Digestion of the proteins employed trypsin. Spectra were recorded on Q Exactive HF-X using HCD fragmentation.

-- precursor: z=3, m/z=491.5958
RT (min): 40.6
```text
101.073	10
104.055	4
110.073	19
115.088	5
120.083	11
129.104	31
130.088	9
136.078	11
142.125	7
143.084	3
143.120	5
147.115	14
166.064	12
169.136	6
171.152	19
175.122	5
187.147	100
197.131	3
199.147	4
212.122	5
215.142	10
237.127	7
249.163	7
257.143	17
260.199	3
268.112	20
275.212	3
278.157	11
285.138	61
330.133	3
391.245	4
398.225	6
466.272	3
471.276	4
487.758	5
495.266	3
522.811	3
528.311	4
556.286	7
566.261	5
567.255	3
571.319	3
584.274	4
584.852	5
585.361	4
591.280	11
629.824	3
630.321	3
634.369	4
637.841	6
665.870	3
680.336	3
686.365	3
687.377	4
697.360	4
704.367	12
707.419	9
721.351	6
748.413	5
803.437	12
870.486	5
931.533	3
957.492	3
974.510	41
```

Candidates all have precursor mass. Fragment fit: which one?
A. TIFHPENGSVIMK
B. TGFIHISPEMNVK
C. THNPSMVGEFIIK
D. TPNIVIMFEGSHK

TIFHPENGSVIMK, choice A.

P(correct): 99%
Peak labels: 104.055 -> immonium M, 110.073 -> immonium H, 120.083 -> immonium F, 129.104 -> y1-H2O, 130.088 -> y1-NH3, 147.115 -> y1, 187.147 -> a2, 197.131 -> b2-H2O, 215.142 -> b2, 278.157 -> y2, 391.245 -> y3, 398.225 -> IFH internal, 487.758 -> y9++, 556.286 -> y10++, 584.274 -> PENGSV internal, 629.824 -> y11++, 630.321 -> y11++ isotope, 634.369 -> y6, 686.365 -> y12++, 748.413 -> y7, 957.492 -> y9-NH3, 974.510 -> y9
Probable co-eluting peptide: VVDDLKVIGETER/3 at m/z 491.61, with 175.122 -> y1, 199.147 -> b2, 591.280 -> y5, 704.367 -> y6, 803.437 -> y7, 931.533 -> y8